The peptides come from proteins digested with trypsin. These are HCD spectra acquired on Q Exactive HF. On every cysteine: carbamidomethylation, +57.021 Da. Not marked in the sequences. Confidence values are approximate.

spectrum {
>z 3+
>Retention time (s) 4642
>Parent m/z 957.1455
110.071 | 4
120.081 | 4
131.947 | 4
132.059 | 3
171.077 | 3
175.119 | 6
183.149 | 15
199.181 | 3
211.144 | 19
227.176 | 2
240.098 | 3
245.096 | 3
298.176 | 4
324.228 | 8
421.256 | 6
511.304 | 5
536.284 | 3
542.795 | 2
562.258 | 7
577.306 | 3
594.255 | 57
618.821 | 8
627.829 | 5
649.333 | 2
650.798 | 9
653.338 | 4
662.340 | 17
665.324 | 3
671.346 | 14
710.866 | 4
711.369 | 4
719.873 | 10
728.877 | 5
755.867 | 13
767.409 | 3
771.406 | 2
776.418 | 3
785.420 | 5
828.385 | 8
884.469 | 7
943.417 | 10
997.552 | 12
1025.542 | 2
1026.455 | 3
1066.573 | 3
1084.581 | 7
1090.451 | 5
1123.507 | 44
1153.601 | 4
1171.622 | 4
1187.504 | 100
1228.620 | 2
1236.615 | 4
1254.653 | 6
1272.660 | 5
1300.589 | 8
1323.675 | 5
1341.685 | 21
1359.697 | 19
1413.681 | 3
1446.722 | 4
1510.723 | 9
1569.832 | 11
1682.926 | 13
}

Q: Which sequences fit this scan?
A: IIFHPEFLSSTSPLLPM[Oxidation]DYEDFVR, confident

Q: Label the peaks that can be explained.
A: 110.071 imm. H, 120.081 imm. F, 175.119 y1, 183.149 int(PL-CO), 199.181 a2, 211.144 int(PL), 227.176 b2, 245.096 int(PM[Oxidation]), 298.176 int(SPL), 324.228 int(PLL), 421.256 y3, 511.304 b4, 536.284 y4, 542.795 b9++, 562.258 y9-CH4SO++, 577.306 b10-H2O++, 594.255 y9++, 627.829 b11-H2O++, 650.798 y10++, 665.324 y5, 671.346 b12-H2O++, 719.873 b13-H2O++, 728.877 b13++, 755.867 y12++, 776.418 b14-H2O++, 785.420 b14++, 828.385 y6, 884.469 b7, 943.417 y7, 997.552 b8, 1026.455 y8-CH4SO, 1066.573 b9-H2O, 1084.581 b9, 1090.451 y8, 1123.507 y9-CH4SO, 1153.601 b10-H2O, 1171.622 b10, 1187.504 y9, 1254.653 b11-H2O, 1272.660 b11, 1300.589 y10, 1341.685 b12-H2O, 1359.697 b12, 1413.681 y11, 1446.722 y12-CH4SO, 1510.723 y12, 1569.832 b14, 1682.926 b15

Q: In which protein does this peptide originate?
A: Glycogen [starch] synthase (SMAX5B_007693, A0A2U9B260), residues 477 to 500 (shared; other genes: 2).

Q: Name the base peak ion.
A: m/z 1187.504: y9, the last 9 residues (PMDYEDFVR), charge 1+.

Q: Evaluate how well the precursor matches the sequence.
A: That is an error of +3.6 ppm, since the calculated m/z is 957.1421.